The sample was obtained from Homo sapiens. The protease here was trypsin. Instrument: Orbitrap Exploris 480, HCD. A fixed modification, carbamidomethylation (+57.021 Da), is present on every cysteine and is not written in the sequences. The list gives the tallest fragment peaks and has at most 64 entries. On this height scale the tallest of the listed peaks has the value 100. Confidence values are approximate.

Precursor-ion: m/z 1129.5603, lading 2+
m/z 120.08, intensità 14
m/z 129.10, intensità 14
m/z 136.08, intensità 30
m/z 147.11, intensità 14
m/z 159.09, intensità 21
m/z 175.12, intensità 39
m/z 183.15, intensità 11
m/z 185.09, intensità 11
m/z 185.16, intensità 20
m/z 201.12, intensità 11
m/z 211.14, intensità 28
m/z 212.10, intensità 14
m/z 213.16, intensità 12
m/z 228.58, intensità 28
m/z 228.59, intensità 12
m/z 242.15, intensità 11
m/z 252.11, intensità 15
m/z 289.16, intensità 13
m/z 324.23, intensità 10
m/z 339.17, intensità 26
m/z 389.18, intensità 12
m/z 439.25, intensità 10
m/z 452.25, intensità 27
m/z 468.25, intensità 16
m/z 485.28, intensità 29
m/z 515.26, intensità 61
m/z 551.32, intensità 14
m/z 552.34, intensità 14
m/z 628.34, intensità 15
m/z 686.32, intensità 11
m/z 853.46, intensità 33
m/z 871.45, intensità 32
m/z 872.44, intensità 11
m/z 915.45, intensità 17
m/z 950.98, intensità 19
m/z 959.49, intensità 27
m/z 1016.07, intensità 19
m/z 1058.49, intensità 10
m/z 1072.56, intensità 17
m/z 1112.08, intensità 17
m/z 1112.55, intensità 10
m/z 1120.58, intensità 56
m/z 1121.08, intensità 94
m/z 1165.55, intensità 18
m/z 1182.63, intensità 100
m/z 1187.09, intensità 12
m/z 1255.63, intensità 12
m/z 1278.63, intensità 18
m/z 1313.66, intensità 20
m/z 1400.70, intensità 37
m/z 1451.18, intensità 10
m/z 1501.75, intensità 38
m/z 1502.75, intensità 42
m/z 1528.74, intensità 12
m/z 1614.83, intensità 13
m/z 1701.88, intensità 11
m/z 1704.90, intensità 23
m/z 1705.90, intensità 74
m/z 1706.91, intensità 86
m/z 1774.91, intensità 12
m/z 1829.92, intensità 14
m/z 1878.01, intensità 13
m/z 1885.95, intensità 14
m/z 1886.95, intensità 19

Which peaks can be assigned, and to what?
175.12 [y1+ +R], 289.16 [y2+ +N], 515.26 [y4+ +PE], 628.34 [y5+ +L], 871.45 [y7+ +GW], 1182.63 [y10+ +PTL], 1313.66 [y11+ +M], 1400.70 [y12+ +S], 1501.75 [y13+ +T], 1614.83 [y14+ +L], 1885.95 [y17+ +PSS], 1058.49 [b11-H2O+], 159.09 [imm W], 1502.75 [y13+ isotope], 1886.95 [y17+ isotope]

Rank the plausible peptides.
1) GDLSPSSLTSMPTLGWLPENR [99%]